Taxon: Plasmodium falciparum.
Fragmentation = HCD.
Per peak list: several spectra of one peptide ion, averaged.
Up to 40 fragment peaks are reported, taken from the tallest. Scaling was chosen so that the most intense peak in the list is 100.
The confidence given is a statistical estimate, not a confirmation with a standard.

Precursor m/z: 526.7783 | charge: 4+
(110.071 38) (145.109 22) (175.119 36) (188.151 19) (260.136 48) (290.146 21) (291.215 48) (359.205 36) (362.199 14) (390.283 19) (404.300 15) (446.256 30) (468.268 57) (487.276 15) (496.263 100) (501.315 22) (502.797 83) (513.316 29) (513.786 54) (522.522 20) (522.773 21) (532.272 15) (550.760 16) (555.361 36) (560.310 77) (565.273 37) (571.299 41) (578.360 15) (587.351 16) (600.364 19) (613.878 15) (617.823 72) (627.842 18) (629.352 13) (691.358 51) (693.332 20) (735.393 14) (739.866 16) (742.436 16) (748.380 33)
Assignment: (+144.10)-DVHLNFDDLSK(+144.10)LEDR, very high, 99%
Elemental formula: C86[13C]6H146N24[15N]2O30 | Monoisotopic mass: 2103.0840 Da | Explained intensity: 63% | Bonds covered: 12 of 14 | Order not fixed by the main ion series: S10-K11, L12-E13
Assignments: y1 175.119, y2 290.146, y4 532.272, y6++ 446.256, y7++ 502.797, y8++ 560.310, y9++ 617.823, y10++ 691.358, y11++ 748.380, b1 260.136, b2 359.205, b3 496.263, b5++ 362.199, b8++ 550.760, y11-NH3++ 739.866, a3 468.268, precursor-NH3++++ 522.522, H immonium 110.071, cleaved tag 145.109, precursor-NH3++++ isotope 522.773